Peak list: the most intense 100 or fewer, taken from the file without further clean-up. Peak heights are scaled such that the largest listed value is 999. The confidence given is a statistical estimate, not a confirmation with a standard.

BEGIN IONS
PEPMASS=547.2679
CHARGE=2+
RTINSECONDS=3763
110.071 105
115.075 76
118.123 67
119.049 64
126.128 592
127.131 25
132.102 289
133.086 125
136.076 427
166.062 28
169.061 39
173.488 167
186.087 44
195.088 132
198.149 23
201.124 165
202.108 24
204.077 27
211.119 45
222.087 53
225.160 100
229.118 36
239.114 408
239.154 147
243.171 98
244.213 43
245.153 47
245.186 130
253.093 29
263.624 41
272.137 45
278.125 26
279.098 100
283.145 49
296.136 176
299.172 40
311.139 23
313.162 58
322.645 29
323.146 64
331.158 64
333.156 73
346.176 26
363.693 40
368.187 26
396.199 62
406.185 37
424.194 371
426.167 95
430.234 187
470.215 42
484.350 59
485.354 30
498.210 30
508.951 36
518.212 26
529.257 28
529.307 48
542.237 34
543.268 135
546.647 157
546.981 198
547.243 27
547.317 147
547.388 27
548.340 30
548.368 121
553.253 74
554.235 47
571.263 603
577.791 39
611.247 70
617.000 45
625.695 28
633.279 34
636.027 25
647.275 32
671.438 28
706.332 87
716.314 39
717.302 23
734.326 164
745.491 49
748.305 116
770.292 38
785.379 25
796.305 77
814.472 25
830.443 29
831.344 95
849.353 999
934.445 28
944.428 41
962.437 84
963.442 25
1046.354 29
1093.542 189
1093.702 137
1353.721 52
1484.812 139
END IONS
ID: THGQFYDLL (0.99)
Formula: C51H72N12O15
Theoretical neutral mass: 1092.5240 Da
Error: -2.5 ppm
Backbone bonds with an ion: 7 of 8
Source protein: Serine/threonine-protein phosphatase 5 (PPP5C, P53041)
Taxon: Homo sapiens
Precursor neutral mass: 1092.521 Da
Explained peaks: imm(H) = 110.071, y1 = 132.102, imm(Y) = 136.076, internal-GQ = 186.087, internal-HG = 195.088, internal-DL-28 = 201.124, a2 = 211.119, internal-DL = 229.118, b2 = 239.114, y2 = 245.186, b3-18 = 278.125, internal-YD = 279.098, internal-FY-28 = 283.145, b3 = 296.136, internal-FY = 311.139, internal-HGQ = 323.146, internal-GQF = 333.156, a4 = 396.199, b4-18 = 406.185, b4 = 424.194, internal-FYD = 426.167, internal-HGQF = 470.215, a5 = 543.268, b5-18 = 553.253, b5-17 = 554.235, b5 = 571.263, a6 = 706.332, b6-18 = 716.314, b6-17 = 717.302, b6 = 734.326, b7-18 = 831.344, b7 = 849.353, a8 = 934.445, b8-18 = 944.428, b8 = 962.437, b8 isotope = 963.442

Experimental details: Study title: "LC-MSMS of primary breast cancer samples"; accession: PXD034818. This one is from Homo sapiens. Note that the peptides were measured with no protease digestion. MS used: Orbitrap Fusion.